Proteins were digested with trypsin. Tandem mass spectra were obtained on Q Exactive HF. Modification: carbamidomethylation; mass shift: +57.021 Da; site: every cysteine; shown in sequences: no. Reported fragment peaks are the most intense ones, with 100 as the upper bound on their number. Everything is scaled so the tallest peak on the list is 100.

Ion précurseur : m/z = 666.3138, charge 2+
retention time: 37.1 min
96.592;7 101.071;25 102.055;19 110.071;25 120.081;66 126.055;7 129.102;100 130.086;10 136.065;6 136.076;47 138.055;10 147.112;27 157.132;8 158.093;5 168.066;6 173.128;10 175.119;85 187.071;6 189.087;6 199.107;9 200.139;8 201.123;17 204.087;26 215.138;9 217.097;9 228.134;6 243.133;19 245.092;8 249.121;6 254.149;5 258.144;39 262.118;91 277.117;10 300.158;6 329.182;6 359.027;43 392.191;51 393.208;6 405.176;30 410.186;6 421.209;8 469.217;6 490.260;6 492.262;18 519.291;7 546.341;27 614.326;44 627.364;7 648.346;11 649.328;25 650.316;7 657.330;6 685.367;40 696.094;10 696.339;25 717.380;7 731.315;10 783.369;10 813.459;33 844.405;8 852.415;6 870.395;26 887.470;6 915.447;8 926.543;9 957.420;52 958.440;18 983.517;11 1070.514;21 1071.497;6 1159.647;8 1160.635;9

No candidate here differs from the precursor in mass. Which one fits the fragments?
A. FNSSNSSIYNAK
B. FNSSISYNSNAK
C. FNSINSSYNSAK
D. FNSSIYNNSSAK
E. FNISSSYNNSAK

E - FNISSSYNNSAK.

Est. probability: 99%
Matched peaks: imm(F) 120.08, y1-H2O 129.10, y1-NH3 130.09, imm(Y) 136.08, y1 147.11, y2-H2O 200.14, y2-NH3 201.12, b2-NH3 245.09, b2 262.12, y7^2 392.19, y6 696.34, y7 783.37, y8 870.40, y9 957.42, y10 1070.51